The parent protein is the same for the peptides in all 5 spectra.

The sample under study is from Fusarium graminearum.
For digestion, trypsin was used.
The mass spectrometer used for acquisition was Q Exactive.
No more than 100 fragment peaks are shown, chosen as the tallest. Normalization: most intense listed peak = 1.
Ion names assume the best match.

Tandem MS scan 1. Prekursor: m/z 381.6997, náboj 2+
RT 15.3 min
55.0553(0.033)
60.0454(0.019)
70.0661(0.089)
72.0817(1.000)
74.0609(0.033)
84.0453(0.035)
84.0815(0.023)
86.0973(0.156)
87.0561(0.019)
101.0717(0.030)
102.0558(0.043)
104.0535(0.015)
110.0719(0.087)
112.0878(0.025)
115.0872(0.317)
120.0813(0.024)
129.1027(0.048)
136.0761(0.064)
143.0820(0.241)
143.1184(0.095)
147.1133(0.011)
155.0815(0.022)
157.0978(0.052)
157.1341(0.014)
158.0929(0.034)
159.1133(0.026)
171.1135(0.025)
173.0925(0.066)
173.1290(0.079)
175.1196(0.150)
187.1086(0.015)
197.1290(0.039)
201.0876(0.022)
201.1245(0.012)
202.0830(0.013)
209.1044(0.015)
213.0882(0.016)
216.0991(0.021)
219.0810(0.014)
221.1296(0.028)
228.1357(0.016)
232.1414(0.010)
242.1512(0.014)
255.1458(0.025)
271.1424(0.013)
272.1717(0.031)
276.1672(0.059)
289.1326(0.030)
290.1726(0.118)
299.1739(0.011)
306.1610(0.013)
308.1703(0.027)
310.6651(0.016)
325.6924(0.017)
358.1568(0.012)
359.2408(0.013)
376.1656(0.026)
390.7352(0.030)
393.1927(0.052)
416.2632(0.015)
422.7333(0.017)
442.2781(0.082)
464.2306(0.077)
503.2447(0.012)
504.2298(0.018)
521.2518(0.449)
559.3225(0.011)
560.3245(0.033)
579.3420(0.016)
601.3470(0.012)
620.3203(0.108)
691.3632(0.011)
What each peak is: 175.1196 (y1 +R), 306.1610 (y2 +M), 393.1927 (y3 +S), 464.2306 (y4 +A), 521.2518 (y5 +G), 620.3203 (y6 +V), 310.6651 (y6^2), 691.3632 (y7 +A), 143.0820 (b2 +AA), 242.1512 (b3 +V), 299.1739 (b4 +G), 158.0929 (y1-NH3), 289.1326 (y2-NH3), 376.1656 (y3-NH3), 503.2447 (y5-H2O), 504.2298 (y5-NH3), 115.0872 (a2), 129.1027 (int(VG-CO)), 143.1184 (int(AV-CO)), 157.0978 (int(VG)), 171.1135 (int(AV)), 216.0991 (int(GAS)), 219.0810 (int(SM)), 228.1357 (int(AVG)), 60.0454 (immonium S), 72.0817 (immonium V), 104.0535 (immonium M), 112.0878 (immonium R-NH3)
Suggested sequence: AAVGASMR
P(correct): 0.99

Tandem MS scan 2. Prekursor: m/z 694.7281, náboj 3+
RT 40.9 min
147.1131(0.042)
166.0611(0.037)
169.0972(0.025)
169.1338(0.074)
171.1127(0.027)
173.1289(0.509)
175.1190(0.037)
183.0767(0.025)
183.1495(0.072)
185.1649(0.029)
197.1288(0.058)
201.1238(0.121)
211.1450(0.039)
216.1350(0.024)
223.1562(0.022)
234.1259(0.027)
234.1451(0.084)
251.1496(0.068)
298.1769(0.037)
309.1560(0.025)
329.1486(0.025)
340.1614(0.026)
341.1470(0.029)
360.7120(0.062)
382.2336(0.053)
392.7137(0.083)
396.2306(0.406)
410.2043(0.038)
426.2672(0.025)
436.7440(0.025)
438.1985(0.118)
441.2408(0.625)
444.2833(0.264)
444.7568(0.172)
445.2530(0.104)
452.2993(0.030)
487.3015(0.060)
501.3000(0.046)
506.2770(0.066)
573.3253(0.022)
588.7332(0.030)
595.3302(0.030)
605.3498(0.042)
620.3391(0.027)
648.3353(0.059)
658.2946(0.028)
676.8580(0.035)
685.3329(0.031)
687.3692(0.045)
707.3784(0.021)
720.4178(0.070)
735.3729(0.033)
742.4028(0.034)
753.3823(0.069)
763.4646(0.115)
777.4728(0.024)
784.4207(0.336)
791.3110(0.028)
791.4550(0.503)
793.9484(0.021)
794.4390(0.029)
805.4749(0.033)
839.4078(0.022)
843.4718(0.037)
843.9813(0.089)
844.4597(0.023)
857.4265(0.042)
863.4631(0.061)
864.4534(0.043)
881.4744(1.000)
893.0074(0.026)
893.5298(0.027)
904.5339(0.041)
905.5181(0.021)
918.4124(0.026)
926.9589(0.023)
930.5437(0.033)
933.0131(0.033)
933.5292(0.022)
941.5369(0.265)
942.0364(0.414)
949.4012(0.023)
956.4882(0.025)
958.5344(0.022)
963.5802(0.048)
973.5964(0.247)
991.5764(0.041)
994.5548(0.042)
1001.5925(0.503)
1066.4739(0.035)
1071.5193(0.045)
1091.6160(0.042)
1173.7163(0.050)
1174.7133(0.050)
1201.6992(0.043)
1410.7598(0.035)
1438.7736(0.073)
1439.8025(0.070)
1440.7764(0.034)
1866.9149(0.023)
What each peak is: 147.1131 (y1 +K), 234.1451 (y2 +S), 444.2833 (y4 +PL), 573.3253 (y5 +E), 687.3692 (y6 +N), 784.4207 (y7 +P), 392.7137 (y7^2), 881.4744 (y8 +P), 441.2408 (y8^2), 994.5548 (y9 +L), 1091.6160 (y10 +P), 843.4718 (y16^2), 893.0074 (y17^2 +V), 941.5369 (y18^2 +P), 201.1238 (b2 +SL), 298.1769 (b3 +P), 991.5764 (b10), 1201.6992 (b12 +PL), 216.1350 (y2-H2O), 426.2672 (y4-H2O), 863.4631 (y8-H2O), 864.4534 (y8-NH3), 707.3784 (y14-NH3^2), 933.0131 (y18-NH3^2), 173.1289 (a2), 963.5802 (a10), 1173.7163 (a12), 169.0972 (int(AP)), 169.1338 (int(PV-CO)), 183.1495 (int(LP-CO)), 197.1288 (int(PV)), 211.1450 (int(LP)), 309.1560 (int(PPN)), 340.1614 (int(PGNA)), 341.1470 (int(PNE)), 438.1985 (int(PPNE)), 452.2993 (int(PVVR)), 648.3353 (int(PLPPNE)), 942.0364 (y18^2+i), 1174.7133 (a12+i)
Suggested sequence: SLPVVRPGNAPLPPNEPLSK
P(correct): 0.99

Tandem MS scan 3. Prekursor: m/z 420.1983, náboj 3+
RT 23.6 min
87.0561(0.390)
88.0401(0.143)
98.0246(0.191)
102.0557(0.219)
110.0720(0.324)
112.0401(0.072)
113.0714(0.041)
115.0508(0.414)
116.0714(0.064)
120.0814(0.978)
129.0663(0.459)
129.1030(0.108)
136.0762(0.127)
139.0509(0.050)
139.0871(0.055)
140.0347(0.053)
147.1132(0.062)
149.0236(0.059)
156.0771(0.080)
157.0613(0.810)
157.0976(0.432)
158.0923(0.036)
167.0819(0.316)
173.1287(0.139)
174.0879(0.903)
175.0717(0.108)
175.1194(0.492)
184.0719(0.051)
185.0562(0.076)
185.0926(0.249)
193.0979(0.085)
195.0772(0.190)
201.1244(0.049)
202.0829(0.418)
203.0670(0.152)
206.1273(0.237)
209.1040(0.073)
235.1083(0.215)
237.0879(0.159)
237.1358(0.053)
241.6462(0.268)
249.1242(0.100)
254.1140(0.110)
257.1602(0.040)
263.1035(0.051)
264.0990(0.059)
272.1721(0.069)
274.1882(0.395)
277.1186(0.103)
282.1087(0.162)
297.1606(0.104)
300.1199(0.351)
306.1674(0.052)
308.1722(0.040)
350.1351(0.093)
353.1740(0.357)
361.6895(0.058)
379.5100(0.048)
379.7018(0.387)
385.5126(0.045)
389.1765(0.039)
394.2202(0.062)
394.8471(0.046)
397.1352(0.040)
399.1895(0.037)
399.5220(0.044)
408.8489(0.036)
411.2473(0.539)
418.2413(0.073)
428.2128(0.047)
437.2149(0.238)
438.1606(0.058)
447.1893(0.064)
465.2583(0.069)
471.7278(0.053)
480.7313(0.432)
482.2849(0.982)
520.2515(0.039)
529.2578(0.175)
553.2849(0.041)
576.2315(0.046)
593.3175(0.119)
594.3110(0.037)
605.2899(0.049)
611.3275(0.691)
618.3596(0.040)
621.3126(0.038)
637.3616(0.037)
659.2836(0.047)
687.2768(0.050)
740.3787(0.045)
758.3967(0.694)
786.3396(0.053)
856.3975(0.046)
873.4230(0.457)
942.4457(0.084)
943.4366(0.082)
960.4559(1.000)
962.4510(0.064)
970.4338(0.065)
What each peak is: 175.1194 (y1 +R), 274.1882 (y2 +V), 411.2473 (y3 +H), 206.1273 (y3^2), 482.2849 (y4 +A), 241.6462 (y4^2), 611.3275 (y5 +E), 306.1674 (y5^2), 758.3967 (y6 +F), 379.7018 (y6^2), 873.4230 (y7 +D), 437.2149 (y7^2), 960.4559 (y8 +S), 480.7313 (y8^2), 529.2578 (y9^2 +P), 353.1740 (y9^3), 202.0829 (b2 +NS), 158.0923 (y1-NH3), 257.1602 (y2-NH3), 394.2202 (y3-NH3), 465.2583 (y4-NH3), 593.3175 (y5-H2O), 297.1606 (y5-H2O^2), 740.3787 (y6-H2O), 856.3975 (y7-NH3), 428.2128 (y7-H2O^2), 942.4457 (y8-H2O), 943.4366 (y8-NH3), 471.7278 (y8-H2O^2), 520.2515 (y9-H2O^2), 184.0719 (b2-H2O), 185.0562 (b2-NH3), 282.1087 (b3-NH3), 87.0561 (a1), 174.0879 (a2), 157.0976 (int(SP-CO)), 167.0819 (int(SP-H2O)), 175.0717 (int(SD-CO)), 185.0926 (int(SP)), 203.0670 (int(SD)), 209.1040 (int(AH)), 235.1083 (int(DF-CO)), 237.1358 (int(HV)), 249.1242 (int(FE-CO)), 263.1035 (int(DF)), 277.1186 (int(FE)), 300.1199 (int(PSD)), 308.1722 (int(AHV)), 350.1351 (int(SDF)), 447.1893 (int(PSDF)), 576.2315 (int(PSDFE)), 88.0401 (immonium D), 102.0557 (immonium E), 110.0720 (immonium H), 120.0814 (immonium F)
Suggested sequence: NSPSDFEAHVR
P(correct): 0.99

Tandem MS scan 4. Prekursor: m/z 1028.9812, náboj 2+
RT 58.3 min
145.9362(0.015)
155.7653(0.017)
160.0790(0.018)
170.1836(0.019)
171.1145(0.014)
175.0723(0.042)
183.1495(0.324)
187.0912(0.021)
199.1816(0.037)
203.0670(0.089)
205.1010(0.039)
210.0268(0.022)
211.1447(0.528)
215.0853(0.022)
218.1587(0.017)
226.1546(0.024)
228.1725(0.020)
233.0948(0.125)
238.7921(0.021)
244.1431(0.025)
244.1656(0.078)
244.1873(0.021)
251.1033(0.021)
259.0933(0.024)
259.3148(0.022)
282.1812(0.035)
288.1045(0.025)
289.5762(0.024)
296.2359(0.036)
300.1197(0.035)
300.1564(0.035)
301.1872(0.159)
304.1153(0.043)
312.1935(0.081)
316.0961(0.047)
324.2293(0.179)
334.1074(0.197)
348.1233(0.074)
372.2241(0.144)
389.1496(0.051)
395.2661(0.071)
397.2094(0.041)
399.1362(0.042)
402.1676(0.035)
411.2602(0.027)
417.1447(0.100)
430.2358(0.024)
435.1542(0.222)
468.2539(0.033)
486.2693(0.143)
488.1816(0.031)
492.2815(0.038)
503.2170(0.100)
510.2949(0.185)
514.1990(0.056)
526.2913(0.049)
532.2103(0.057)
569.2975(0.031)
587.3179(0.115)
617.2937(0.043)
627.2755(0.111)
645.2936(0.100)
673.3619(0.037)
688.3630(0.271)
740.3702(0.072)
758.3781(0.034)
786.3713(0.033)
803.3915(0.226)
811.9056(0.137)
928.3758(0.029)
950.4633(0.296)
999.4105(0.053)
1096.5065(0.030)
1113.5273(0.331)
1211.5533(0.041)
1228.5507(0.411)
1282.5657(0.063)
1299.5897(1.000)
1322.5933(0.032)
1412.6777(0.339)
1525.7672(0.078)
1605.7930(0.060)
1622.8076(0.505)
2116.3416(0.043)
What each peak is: 244.1656 (y2 +PK), 301.1872 (y3 +G), 372.2241 (y4 +A), 486.2693 (y5 +N), 587.3179 (y6 +T), 688.3630 (y7 +T), 803.3915 (y8 +D), 950.4633 (y9 +F), 1113.5273 (y10 +Y), 1228.5507 (y11 +D), 1299.5897 (y12 +A), 1412.6777 (y13 +I), 1525.7672 (y14 +L), 1622.8076 (y15 +P), 811.9056 (y15^2), 203.0670 (b2 +SD), 334.1074 (b3 +M), 435.1542 (b4 +T), 532.2103 (b5 +P), 645.2936 (b6 +L), 758.3781 (b7 +I), 226.1546 (y2-H2O), 569.2975 (y6-H2O), 786.3713 (y8-NH3), 1096.5065 (y10-NH3), 1282.5657 (y12-NH3), 1605.7930 (y15-NH3), 316.0961 (b3-H2O), 417.1447 (b4-H2O), 514.1990 (b5-H2O), 627.2755 (b6-H2O), 740.3702 (b7-H2O), 175.0723 (a2), 183.1495 (int(PL-CO)), 205.1010 (int(MT-CO)), 211.1447 (int(PL)), 215.0853 (int(MT-H2O)), 233.0948 (int(MT)), 300.1564 (int(IAD)), 312.1935 (int(TPL)), 324.2293 (int(PLI)), 348.1233 (int(DMT)), 395.2661 (int(PLIA)), 510.2949 (int(PLIAD)), 673.3619 (int(PLIADY))
Suggested sequence: SDMTPLIADYFDTTNAGPK
P(correct): 0.99

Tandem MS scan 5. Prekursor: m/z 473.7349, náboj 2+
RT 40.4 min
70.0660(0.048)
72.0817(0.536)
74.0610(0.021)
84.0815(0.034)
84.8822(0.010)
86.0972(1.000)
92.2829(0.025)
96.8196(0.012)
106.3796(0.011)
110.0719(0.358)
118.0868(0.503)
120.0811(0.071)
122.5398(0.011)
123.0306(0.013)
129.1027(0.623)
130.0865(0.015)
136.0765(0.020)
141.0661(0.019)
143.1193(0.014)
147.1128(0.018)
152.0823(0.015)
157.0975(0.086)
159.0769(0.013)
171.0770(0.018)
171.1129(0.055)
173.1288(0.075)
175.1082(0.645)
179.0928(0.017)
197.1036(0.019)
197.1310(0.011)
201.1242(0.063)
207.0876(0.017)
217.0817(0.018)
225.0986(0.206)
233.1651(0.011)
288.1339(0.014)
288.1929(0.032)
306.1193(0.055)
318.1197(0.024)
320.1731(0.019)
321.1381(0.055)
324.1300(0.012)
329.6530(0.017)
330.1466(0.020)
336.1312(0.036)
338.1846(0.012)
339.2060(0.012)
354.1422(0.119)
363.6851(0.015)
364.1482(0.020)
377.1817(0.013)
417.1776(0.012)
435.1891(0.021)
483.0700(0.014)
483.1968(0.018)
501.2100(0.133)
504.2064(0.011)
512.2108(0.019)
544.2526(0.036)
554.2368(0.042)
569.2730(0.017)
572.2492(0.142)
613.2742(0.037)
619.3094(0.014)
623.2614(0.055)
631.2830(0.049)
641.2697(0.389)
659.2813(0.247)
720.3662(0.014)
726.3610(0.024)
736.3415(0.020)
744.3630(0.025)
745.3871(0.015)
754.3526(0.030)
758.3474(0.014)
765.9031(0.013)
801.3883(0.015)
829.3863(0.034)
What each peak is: 118.0868 (y1 +V), 175.1082 (y2 +G), 288.1929 (y3 +L), 225.0986 (b2 +HS), 354.1422 (b3 +E), 501.2100 (b4 +F), 572.2492 (b5 +A), 659.2813 (b6 +S), 330.1466 (b6^2), 829.3863 (b8 +LG), 157.0975 (y2-H2O), 207.0876 (b2-H2O), 336.1312 (b3-H2O), 483.1968 (b4-H2O), 554.2368 (b5-H2O), 641.2697 (b6-H2O), 321.1381 (b6-H2O^2), 754.3526 (b7-H2O), 197.1036 (a2), 544.2526 (a5), 631.2830 (a6), 801.3883 (a8), 141.0661 (int(AS-H2O)), 143.1193 (int(LG-CO)), 159.0769 (int(AS)), 171.1129 (int(LG)), 173.1288 (int(SL-CO)), 201.1242 (int(SL)), 217.0817 (int(SE)), 435.1891 (int(SEFA)), 72.0817 (immonium V), 86.0972 (immonium L/I), 110.0719 (immonium H), 120.0811 (immonium F)
Suggested sequence: HSEFASLGV
P(correct): 0.99

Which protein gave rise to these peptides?
Enolase-phosphatase E1 (FUG_LOCUS477656, A0A4V6YWQ3, Gibberella zeae).

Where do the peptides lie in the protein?
NSPSDFEAHVR (97-107), SDMTPLIADYFDTTNAGPK (181-199), AAVGASMR (233-240), SLPVVRPGNAPLPPNEPLSK (241-260), HSEFASLGV (268-276).

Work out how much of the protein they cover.
They cover 24% of the protein, 67 of its 276 residues.